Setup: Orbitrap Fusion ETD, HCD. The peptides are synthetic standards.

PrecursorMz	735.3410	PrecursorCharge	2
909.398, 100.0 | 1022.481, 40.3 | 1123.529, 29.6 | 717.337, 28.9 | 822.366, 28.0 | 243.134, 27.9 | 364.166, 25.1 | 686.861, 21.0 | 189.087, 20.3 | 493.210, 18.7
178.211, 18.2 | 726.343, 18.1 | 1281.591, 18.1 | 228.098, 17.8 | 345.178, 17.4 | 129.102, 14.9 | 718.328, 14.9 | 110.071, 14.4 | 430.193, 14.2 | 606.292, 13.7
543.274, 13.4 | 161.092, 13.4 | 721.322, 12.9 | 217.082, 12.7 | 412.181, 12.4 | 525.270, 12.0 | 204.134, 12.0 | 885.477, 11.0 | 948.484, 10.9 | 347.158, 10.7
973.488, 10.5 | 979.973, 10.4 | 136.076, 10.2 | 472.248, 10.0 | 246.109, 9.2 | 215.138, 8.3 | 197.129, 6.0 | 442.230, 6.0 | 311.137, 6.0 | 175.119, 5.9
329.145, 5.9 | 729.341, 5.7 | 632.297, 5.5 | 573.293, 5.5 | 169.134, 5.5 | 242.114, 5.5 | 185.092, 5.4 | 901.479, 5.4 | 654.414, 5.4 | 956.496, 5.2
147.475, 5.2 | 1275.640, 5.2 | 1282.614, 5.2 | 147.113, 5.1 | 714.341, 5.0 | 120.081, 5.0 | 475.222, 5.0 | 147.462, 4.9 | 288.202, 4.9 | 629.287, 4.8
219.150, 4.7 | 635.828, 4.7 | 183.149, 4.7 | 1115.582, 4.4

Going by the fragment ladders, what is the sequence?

Converting the precursor at m/z 735.3410 (2+) to neutral mass gives 1468.667 Da.

y series | from C-terminus | start H2O + H+ (19.018):
y1 147.113: +128.095 = K
y2 204.134: +57.021 = G
y3 364.166: +160.032 = C(+57.02)
y4 493.210: +129.044 = E
y5 606.292: +113.082 = L/I
y6 721.322: +115.030 = D
y7 822.366: +101.044 = T
y8 909.398: +87.032 = S
y9 1022.481: +113.083 = L/I
y10 1123.529: +101.048 = T
y12 1281.591: +158.062 = tentatively A + S, or G + T, order unknown
How far from the last y ion to MH+? 188.08 = tentatively S + T, order unknown

b fragments, read from the N-terminus, starting with one proton (1.007):
b2 189.087: +188.080 = tentatively G + M, or S + T, order unknown
b3 246.109: +57.022 = G
b4 347.158: +101.049 = T

These singly charged ions give only part of the sequence: [188.080 Da]GTTLSTDLEC(+57.02)GK. I and L are not distinguished.

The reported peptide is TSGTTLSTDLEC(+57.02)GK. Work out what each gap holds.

TS accounts for the 188.080 gap (calc. 188.080).
Calculated mass 1468.672 Da; observed 1468.667 Da.

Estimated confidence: 99%
Interpreted peaks: 129.102 -> y(1)-H2O, 147.113 -> y(1), 161.092 -> a(2), 189.087 -> b(2), 197.129 -> internal TL-H2O, 204.134 -> y(2), 215.138 -> internal TL, 217.082 -> internal TD, 228.098 -> b(3)-H2O, 243.134 -> internal LE, 246.109 -> b(3), 329.145 -> b(4)-H2O, 347.158 -> b(4), 364.166 -> y(3), 430.193 -> b(5)-H2O, 493.210 -> y(4), 543.274 -> b(6)-H2O, 606.292 -> y(5), 632.297 -> y(12)-H2O++, 721.322 -> y(6), 726.343 -> precursor-H2O++, 822.366 -> y(7), 909.398 -> y(8), 1022.481 -> y(9), 1123.529 -> y(10), 1281.591 -> y(12), 1282.614 -> y(12) iso1